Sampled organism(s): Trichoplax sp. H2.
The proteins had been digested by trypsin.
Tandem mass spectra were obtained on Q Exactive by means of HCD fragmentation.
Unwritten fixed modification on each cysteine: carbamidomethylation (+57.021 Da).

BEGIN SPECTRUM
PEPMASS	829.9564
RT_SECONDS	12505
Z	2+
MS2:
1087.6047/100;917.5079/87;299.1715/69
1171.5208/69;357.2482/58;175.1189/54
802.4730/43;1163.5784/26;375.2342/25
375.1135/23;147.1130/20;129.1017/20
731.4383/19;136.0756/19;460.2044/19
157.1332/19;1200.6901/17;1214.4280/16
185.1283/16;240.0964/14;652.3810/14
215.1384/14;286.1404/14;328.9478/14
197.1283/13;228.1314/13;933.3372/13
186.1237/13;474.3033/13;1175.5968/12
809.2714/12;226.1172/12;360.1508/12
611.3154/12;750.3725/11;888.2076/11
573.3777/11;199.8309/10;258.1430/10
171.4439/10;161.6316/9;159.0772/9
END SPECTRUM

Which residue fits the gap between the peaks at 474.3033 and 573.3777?
Delta = 99.0744; match: valine (V) (residue mass 99.0684).

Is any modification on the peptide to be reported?
Modifications to report: none.

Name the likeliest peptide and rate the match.
VGTSGGLGIDAGTVVVTR (99%)

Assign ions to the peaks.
{"175.1189": "y1", "375.2342": "y3", "474.3033": "y4", "573.3777": "y5", "731.4383": "y7", "802.4730": "y8", "917.5079": "y9", "1087.6047": "y11", "1200.6901": "y12", "258.1430": "b3", "611.3154": "b8-H2O", "129.1017": "a2", "159.0772": "internal-GT", "228.1314": "internal-GGL", "286.1404": "internal-GID"}